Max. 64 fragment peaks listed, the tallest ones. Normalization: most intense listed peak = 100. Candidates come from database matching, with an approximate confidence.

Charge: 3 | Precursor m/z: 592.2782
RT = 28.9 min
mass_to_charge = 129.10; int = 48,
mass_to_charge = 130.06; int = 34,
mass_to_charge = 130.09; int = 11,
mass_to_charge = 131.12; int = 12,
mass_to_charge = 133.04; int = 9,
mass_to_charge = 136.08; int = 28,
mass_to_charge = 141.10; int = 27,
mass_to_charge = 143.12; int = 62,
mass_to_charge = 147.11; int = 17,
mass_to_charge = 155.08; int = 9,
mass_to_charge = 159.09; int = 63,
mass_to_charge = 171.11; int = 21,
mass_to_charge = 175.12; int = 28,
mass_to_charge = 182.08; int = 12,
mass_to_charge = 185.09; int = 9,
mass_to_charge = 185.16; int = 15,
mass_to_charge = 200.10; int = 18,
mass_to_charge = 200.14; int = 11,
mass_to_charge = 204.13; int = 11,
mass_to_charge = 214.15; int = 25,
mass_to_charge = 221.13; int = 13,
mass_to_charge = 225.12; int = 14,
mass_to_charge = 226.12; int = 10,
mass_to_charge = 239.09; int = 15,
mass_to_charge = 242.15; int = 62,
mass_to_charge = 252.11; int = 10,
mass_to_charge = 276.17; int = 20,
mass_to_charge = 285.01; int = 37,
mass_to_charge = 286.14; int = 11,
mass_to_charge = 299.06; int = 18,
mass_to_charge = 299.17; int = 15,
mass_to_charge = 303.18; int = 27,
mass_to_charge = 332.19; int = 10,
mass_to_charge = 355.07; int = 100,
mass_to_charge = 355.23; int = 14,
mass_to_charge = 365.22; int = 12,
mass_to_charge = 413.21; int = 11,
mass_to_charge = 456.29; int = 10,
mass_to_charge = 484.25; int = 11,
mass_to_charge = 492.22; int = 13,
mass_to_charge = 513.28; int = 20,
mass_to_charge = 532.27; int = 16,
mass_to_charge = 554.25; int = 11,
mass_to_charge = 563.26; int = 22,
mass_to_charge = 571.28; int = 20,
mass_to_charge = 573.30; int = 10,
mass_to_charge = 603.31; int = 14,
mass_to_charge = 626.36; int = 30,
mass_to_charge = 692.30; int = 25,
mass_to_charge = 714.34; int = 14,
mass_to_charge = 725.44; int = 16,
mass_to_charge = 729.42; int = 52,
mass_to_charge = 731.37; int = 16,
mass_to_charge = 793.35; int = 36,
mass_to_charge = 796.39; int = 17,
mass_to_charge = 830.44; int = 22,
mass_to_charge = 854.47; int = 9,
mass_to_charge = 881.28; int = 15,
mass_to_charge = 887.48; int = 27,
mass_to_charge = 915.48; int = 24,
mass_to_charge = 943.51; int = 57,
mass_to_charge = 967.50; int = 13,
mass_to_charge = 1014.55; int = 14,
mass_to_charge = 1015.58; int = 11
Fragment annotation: y1 +K 147.11; y3 +GQ 332.19; y4 +C(cam) 492.22; y5 +A 563.26; y6 +E 692.30; y7 +T 793.35; y10++ +GAW 554.25; b5 571.28; b8 +PGA 796.39; y1-H2O 129.10; y1-NH3 130.09; immonium C(cam) 133.04; immonium W 159.09
Call: (cam)-GNDKVPGAWTEAC(cam)GQK
Reliability: 65%
Precursor neutral mass: 1773.813 Da

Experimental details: Sample details: genotype: wild type; material: liver. Digestion protease: trypsin. The fragmentation method was HCD.